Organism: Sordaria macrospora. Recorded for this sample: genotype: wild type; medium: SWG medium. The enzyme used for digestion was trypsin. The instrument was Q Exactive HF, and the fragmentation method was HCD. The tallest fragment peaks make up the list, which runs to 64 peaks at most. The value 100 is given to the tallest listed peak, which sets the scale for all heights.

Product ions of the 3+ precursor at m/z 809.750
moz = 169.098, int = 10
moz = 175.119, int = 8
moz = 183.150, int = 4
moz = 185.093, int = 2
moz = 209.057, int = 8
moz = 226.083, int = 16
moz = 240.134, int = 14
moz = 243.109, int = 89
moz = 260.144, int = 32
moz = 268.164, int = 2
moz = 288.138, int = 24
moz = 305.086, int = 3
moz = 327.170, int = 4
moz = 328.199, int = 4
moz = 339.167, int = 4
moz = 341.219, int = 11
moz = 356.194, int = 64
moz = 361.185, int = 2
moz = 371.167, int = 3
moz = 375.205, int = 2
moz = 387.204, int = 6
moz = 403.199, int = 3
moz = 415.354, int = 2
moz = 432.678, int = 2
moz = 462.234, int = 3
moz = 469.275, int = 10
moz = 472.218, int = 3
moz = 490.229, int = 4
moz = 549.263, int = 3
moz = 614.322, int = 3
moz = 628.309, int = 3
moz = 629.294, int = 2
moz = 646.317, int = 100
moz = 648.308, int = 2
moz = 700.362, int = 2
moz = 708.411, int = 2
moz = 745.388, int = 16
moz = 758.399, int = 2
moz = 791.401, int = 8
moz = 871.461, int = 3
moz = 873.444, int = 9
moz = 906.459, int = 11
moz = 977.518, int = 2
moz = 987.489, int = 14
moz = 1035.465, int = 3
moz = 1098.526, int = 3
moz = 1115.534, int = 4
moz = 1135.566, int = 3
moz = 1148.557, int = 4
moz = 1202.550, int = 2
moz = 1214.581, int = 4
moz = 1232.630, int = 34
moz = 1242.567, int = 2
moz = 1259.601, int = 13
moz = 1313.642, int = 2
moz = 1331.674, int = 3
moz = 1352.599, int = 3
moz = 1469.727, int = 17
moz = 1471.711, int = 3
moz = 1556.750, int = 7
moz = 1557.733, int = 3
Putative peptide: NQIIPAAYSPLGSQNQVPSTGER
How sure: 99%
PTMs: none | Molecular formula: C104H167N31O36 | Intensity explained: 69% | Cleavages seen: 16 of 22 | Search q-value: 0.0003 | From protein: NADP-dependent oxidoreductase domain-containing protein (SMACR_05610, A0A8S8ZPD0) | Location: 214-236 | Taxon: Sordaria macrospora | Measured neutral mass: 2426.228 Da | Order not shown by the fragments: N1-Q2, P5-A7, P10-L11, G12-S13, G21-E22
Ion assignments: 169.10: internal PA | 175.12: y1 | 185.09: internal SP | 226.08: b2-NH3 | 240.13: internal PAA | 243.11: b2 | 268.16: internal PLG | 328.20: a3 | 339.17: b3-NH3 | 356.19: b3 | 361.19: y3 | 371.17: internal QNQ | 403.20: internal PAAY | 462.23: y4 | 469.28: b4 | 490.23: internal PAAYS | 549.26: y5 | 628.31: y6-H2O | 629.29: y6-NH3 | 646.32: y6 | 708.41: b7 | 745.39: y7 | 871.46: b8 | 873.44: y8 | 987.49: y9 | 1098.53: y10-NH3 | 1115.53: y10 | 1242.57: y12-NH3 | 1259.60: y12 | 1469.73: y14 | 1556.75: y15